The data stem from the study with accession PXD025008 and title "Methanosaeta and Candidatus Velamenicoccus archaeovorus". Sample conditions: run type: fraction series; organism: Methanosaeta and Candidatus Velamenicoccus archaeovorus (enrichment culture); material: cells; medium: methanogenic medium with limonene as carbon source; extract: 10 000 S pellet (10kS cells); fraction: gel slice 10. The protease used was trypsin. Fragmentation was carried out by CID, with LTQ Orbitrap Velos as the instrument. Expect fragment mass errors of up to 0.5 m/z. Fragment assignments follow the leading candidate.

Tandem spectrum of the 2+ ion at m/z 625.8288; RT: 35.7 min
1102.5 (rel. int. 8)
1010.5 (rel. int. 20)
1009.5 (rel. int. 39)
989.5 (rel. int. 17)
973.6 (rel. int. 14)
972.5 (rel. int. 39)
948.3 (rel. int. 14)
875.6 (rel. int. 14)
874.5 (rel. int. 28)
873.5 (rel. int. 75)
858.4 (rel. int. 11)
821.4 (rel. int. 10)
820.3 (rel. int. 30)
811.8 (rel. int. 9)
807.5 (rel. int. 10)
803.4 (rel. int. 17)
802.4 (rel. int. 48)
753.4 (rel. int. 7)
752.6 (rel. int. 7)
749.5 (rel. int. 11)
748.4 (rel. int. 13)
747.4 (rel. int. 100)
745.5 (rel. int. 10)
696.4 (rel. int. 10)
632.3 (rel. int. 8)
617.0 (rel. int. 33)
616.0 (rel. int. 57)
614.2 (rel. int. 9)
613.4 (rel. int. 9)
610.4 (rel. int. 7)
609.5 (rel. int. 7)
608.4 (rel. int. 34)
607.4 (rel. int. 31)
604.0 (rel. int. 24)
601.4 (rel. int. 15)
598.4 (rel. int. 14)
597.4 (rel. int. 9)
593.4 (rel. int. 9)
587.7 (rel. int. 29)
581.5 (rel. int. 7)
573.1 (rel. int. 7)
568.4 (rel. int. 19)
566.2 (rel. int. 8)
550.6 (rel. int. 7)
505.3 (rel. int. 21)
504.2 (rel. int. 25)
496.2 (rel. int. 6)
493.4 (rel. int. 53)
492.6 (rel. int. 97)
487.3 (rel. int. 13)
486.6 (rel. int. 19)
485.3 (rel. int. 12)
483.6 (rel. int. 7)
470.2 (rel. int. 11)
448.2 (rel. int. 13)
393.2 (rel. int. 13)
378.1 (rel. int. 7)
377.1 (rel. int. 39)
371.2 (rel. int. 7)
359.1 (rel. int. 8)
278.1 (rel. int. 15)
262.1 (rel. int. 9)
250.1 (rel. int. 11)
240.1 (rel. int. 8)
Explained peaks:
y3	393.2
y7	747.4
y9	989.5
b2	262.1
b4	504.2
b5	601.4
y6-H2O	632.3
y9-NH3	972.5
b3-NH3	359.1
b4-NH3	487.3
b8 or y8-NH3	858.4
y7 13C	748.4
y9-NH3 13C	973.6
Call: FNNQPSAVVFK
ID confidence: high
Modifications: none; Molecular formula: C58H87N15O16; Calculated monoisotopic mass: 1249.6455 Da; Precursor mass error: -2.0 ppm; Matched intensity: 22%; Bond coverage: 4 of 10; Precursor neutral mass: 1249.643 Da; Residues whose order the peaks leave open: F1-N2, N3-Q4, S6-V8, V9-K11